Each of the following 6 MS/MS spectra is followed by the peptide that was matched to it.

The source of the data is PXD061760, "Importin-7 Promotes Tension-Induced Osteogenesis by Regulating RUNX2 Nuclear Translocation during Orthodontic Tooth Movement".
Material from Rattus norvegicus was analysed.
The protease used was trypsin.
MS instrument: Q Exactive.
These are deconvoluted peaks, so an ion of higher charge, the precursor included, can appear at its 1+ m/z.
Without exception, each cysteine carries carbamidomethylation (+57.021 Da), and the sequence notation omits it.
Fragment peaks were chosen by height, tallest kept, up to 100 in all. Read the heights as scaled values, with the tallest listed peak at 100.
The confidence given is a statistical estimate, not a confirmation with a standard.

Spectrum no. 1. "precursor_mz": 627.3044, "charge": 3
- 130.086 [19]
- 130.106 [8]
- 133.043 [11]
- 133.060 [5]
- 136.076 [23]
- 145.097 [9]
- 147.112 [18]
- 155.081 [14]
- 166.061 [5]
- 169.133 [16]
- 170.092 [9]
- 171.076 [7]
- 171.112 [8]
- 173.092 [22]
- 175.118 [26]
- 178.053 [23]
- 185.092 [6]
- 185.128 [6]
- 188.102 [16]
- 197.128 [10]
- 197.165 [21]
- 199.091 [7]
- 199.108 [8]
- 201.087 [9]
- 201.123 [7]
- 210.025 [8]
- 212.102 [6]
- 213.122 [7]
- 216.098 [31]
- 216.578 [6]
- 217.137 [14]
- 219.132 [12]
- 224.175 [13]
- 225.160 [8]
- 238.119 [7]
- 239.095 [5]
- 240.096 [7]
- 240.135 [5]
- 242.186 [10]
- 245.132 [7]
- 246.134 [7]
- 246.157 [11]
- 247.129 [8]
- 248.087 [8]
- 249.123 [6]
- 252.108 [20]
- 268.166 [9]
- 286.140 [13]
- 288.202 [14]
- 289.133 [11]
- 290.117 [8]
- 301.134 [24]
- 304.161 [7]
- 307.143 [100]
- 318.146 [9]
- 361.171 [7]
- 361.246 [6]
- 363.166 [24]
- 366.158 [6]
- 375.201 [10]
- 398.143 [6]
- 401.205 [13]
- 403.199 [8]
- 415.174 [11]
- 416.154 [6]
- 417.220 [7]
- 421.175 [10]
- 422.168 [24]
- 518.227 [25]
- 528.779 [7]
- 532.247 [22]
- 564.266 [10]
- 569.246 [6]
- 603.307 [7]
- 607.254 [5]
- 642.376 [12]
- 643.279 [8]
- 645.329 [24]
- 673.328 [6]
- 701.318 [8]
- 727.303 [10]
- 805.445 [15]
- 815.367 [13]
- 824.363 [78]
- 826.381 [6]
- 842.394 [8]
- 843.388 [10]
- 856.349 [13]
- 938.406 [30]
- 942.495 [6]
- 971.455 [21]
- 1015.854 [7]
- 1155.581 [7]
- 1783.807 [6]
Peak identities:
- 147.112: y1+
- 307.143: y2+
- 422.168: y3+
- 569.246: y4+
- 727.303: y6+
- 824.363: y7+
- 938.406: y8+
- 242.186: b2+
- 642.376: b6+
- 805.445: b7+
- 942.495: b8+
- 528.779: b9++
- 130.086: y1-NH3+
- 289.133: y2-H2O+
- 290.117: y2-NH3+
- 224.175: b2-H2O+
- 225.160: b2-NH3+
- 401.205: internal TALD
- 403.199: internal PTGF
- 415.174: internal YHN
- 416.154: internal DYH
- 421.175: internal TGFN(+0.98)
- 518.227: internal PTGFN(+0.98)
- 133.043: immonium C(cam)
- 136.076: immonium Y
Peptide: KLTALDYHNPTGFN(+0.98)CK
Confidence: 0.99
Precursor error: -1.1 ppm | Matched intensity: 39% | Precursor neutral mass: 1878.891 Da

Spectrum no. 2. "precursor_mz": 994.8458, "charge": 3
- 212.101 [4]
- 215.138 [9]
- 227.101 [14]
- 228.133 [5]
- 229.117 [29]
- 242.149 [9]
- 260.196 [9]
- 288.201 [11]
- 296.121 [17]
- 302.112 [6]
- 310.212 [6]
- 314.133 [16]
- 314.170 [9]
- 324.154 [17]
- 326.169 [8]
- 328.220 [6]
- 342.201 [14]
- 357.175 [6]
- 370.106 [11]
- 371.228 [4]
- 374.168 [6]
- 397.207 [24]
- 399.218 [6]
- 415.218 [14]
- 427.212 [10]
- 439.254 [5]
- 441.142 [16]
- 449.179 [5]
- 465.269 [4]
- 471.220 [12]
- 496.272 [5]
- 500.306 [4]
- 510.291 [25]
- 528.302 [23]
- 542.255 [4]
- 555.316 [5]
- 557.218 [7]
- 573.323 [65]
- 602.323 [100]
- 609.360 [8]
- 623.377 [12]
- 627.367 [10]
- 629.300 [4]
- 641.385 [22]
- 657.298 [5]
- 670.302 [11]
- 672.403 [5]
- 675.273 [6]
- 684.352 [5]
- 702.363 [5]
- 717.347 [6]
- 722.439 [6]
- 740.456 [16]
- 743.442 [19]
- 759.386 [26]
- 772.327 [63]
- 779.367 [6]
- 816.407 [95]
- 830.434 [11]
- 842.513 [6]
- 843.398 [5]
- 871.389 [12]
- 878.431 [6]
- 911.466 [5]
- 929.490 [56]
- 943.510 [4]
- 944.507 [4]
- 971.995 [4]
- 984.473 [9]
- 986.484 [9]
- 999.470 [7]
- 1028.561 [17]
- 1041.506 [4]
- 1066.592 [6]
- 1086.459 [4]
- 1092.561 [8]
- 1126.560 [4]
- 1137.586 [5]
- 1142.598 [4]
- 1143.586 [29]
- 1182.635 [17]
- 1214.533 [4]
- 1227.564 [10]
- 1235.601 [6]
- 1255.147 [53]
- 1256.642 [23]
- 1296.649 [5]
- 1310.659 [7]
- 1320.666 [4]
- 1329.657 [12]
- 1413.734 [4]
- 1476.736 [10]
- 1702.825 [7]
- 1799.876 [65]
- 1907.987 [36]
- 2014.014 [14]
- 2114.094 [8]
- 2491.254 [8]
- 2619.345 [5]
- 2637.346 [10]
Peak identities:
- 260.196: y2+
- 573.323: y5+
- 702.363: y6+
- 759.386: y7+
- 816.407: y8+
- 929.490: y9+
- 1028.561: y10+
- 1143.586: y11+
- 1329.657: y12+
- 1476.736: y13+
- 1702.825: y15+
- 1799.876: y16+
- 314.170: b3+
- 415.218: b4+
- 528.302: b5+
- 641.385: b6+
- 740.456: b7+
- 1182.635: b11+
- 371.228: y3-H2O+
- 555.316: y5-H2O+
- 684.352: y6-H2O+
- 1126.560: y11-NH3+
- 843.398: y15-NH3++
- 397.207: b4-H2O+
- 510.291: b5-H2O+
- 623.377: b6-H2O+
- 722.439: b7-H2O+
- 500.306: a5+
- 215.138: internal IT
- 227.101: internal EP
- 228.133: internal VQ
- 296.121: internal EPS-H2O
- 302.112: internal WD
- 310.212: internal ITL-H2O
- 314.133: internal EPS
- 324.154: internal EPP
- 328.220: internal ITL
- 357.175: internal LGGE
- 374.168: internal PEF
- 449.179: internal FWD
- 471.220: internal PPEF
- 657.298: internal PPEFW
- 675.273: internal PEFWD
- 772.327: internal PPEFWD
Peptide: AEITLLVQGQEPPEFWDVLGGEPSEIK picked at isotope +1
Confidence: 0.99
Matched intensity: 56% | Source protein: Protein flightless-1 homolog (Flii, Q5RKI5) | Residues: 688-714 | Precursor neutral mass: 2981.516 Da (M+1 peak)

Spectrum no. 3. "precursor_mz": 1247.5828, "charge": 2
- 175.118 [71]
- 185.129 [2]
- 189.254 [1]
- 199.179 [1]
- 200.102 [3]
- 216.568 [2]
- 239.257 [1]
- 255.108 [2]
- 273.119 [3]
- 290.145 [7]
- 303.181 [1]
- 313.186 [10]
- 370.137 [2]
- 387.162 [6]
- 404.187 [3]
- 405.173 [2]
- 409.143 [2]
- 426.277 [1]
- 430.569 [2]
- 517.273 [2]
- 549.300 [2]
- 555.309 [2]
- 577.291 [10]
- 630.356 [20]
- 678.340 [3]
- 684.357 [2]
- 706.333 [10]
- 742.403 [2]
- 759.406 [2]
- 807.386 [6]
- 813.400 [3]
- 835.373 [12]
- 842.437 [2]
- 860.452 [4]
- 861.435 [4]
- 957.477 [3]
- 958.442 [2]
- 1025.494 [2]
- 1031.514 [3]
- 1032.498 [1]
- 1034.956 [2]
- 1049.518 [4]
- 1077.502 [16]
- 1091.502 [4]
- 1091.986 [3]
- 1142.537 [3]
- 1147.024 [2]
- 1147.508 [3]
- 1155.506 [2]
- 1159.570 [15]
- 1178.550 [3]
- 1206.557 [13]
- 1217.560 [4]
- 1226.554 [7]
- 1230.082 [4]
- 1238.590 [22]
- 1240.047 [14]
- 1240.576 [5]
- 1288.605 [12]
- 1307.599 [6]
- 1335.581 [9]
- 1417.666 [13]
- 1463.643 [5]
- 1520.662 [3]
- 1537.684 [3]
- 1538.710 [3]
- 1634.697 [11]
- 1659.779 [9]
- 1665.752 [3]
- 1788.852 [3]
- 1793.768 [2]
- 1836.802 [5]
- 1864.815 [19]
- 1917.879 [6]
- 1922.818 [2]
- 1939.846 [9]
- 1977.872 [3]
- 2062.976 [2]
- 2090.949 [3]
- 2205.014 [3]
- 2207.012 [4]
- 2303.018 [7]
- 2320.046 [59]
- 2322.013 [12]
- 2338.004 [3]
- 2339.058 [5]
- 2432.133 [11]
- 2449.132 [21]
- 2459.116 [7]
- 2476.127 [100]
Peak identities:
- 175.118: y1+
- 290.145: y2+
- 404.187: y3+
- 517.273: y4+
- 630.356: y5+
- 759.406: y6+
- 860.452: y7+
- 1031.514: y9+
- 1159.570: y10+
- 1288.605: y11+
- 1417.666: y12+
- 1659.779: y14+
- 1788.852: y15+
- 1917.879: y16+
- 1034.956: y17++
- 1091.502: y18++
- 1155.506: y19++
- 185.129: b2+
- 313.186: b3+
- 426.277: b4+
- 577.291: b5+
- 706.333: b6+
- 835.373: b7+
- 1077.502: b9+
- 1206.557: b10+
- 1335.581: b11+
- 1463.643: b12+
- 1520.662: b13+
- 1634.697: b14+
- 1864.815: b16+
- 1977.872: b17+
- 2090.949: b18+
- 2205.014: b19+
- 2320.046: b20+
- 273.119: y2-NH3+
- 387.162: y3-NH3+
- 842.437: y7-H2O+
- 957.477: y8-NH3+
- 1142.537: y10-NH3+
- 1147.024: y19-NH3++
- 2303.018: b20-NH3+
- 549.300: a5+
- 678.340: a6+
- 807.386: a7+
- 1178.550: a10+
- 1307.599: a11+
- 1836.802: a16+
- 2062.976: a18+
- 1238.590: p-H2O++
- 200.102: internal AQ
Peptide: IAQLEEELEEEQGNTELINDR + a sodium ion in place of a proton (+21.982 Da) (site open)
Confidence: 0.90
Source protein: Myosin-9 (Myh9, A0A8J8XU90) | Residues: 1752-1772 | Precursor neutral mass: 2493.151 Da

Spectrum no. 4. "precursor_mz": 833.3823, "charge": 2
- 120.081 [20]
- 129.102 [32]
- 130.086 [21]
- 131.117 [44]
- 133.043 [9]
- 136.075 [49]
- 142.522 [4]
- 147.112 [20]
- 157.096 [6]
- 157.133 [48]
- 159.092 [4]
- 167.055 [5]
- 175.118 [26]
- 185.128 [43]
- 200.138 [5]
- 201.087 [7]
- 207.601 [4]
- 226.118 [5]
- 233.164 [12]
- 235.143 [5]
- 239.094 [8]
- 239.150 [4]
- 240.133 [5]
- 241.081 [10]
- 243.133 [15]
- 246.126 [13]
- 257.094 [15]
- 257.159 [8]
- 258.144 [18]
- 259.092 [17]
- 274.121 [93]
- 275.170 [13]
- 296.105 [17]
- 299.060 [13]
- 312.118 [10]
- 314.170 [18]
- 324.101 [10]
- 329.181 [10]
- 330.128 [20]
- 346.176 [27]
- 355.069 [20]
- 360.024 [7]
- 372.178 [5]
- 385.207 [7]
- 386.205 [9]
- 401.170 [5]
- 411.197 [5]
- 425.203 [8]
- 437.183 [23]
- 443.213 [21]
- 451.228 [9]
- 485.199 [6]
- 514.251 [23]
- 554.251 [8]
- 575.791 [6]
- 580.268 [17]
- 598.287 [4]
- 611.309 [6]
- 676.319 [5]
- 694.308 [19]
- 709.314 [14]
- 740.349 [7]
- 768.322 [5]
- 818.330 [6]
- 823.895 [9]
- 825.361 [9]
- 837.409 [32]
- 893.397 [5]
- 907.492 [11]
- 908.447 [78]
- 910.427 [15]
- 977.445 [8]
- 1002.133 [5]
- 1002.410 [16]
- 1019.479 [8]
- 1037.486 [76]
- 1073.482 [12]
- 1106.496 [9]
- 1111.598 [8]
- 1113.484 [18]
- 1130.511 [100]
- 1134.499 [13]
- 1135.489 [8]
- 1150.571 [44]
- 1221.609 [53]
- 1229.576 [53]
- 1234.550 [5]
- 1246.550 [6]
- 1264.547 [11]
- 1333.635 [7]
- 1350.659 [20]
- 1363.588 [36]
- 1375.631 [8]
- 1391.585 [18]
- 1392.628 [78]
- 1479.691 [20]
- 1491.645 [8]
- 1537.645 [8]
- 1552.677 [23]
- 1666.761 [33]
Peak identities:
- 147.112: y1+
- 275.170: y2+
- 554.251: y4+
- 910.427: y7+
- 1073.482: y8+
- 1130.511: y9+
- 1229.576: y10+
- 1392.628: y11+
- 1552.677: y12+
- 274.121: b2+
- 437.183: b3+
- 1391.585: b11+
- 129.102: y1-H2O+
- 130.086: y1-NH3+
- 257.159: y2-H2O+
- 258.144: y2-NH3+
- 893.397: y7-NH3+
- 1113.484: y9-NH3+
- 768.322: y12-NH3++
- 246.126: a2+
- 1363.588: a11+
- 133.043: immonium C(cam)
- 136.075: immonium Y
Peptide: LCYVGYNIEQEQK with a sodium ion in place of a proton (+21.982 Da); the site is not settled
Confidence: 0.90
Source protein: Actin-related protein 2 (Actr2, Q5M7U6) | Residues: 220-232 | Precursor neutral mass: 1664.750 Da

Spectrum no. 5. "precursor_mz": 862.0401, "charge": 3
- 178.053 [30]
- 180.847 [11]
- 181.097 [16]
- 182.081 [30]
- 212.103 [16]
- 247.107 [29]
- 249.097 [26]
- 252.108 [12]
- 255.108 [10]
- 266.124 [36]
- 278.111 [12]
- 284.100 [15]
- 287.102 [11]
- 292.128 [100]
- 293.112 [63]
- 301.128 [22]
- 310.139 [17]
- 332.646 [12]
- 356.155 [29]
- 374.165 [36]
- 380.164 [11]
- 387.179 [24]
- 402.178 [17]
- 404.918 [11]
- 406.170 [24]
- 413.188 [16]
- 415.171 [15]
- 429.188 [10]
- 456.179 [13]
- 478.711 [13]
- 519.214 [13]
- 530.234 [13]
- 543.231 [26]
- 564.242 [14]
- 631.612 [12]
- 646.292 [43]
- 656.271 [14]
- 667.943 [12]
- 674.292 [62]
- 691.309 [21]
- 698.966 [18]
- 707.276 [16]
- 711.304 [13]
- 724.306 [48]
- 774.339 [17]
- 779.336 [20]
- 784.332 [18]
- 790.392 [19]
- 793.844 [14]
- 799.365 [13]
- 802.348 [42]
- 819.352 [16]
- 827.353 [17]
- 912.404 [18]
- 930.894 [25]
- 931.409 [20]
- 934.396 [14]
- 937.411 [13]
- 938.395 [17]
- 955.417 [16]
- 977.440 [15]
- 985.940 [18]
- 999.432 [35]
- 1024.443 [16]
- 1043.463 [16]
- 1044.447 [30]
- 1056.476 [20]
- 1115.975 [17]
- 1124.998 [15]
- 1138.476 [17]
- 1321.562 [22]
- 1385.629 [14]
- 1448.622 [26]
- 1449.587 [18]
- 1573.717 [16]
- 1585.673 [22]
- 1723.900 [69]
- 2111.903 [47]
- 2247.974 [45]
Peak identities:
- 182.081: y1+
- 310.139: y2+
- 724.306: y6+
- 999.432: y8+
- 1024.443: y17++
- 374.165: b4+
- 674.292: b6+
- 802.348: b7+
- 1044.447: b10+
- 1448.622: b13+
- 1585.673: b14+
- 930.894: b16++
- 2111.903: b19+
- 292.128: y2-H2O+
- 293.112: y2-NH3+
- 456.179: y3-NH3+
- 707.276: y6-NH3+
- 255.108: b3-H2O+
- 356.155: b4-H2O+
- 519.214: b5-H2O+
- 656.271: b6-H2O+
- 784.332: b7-H2O+
- 646.292: a6+
- 252.108: internal HGG
- 278.111: internal GGY
- 402.178: internal TYH
- 406.170: internal GGYQ
- 415.171: internal HGGY
- 429.188: internal YHQ
- 530.234: internal QTYH
Peptide: GSQTYHQGGQFEQHFQHGGYQY
Confidence: 0.99
Precursor error: +1.3 ppm | Matched intensity: 48% | Source protein: Protein FAM98A (Fam98a, Q5FWT1) | Residues: 481-502 | Precursor neutral mass: 2583.098 Da

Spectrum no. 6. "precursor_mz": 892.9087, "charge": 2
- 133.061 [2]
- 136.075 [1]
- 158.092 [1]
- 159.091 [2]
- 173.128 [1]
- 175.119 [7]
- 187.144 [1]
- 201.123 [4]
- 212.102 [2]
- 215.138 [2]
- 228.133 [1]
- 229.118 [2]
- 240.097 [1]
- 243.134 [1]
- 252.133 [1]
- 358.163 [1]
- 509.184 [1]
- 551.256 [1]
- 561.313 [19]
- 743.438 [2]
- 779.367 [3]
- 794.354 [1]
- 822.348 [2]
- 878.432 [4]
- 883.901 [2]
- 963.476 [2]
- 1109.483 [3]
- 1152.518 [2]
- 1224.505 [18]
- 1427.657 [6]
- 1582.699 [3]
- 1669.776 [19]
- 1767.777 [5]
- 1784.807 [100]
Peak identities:
- 175.119: y1+
- 561.313: y4+
- 963.476: y8+
- 1427.657: y12+
- 1669.776: y14+
- 229.118: b2+
- 358.163: b3+
- 509.184: b4+
- 822.348: b7+
- 1109.483: b10+
- 1224.505: b11+
- 158.092: y1-NH3+
- 201.123: a2+
- 794.354: a7+
- 883.901: p-H2O++
- 1784.807: p+
- 159.091: immonium W
Peptide: DLEEALEMGVDWSLR and a sodium ion in place of a proton (+21.982 Da), position not fixed by the fragments
Confidence: 0.90
Source protein: RNA-splicing ligase RtcB homolog (Rtcb, Q6AYT3) | Residues: 167-181 | Precursor neutral mass: 1783.803 Da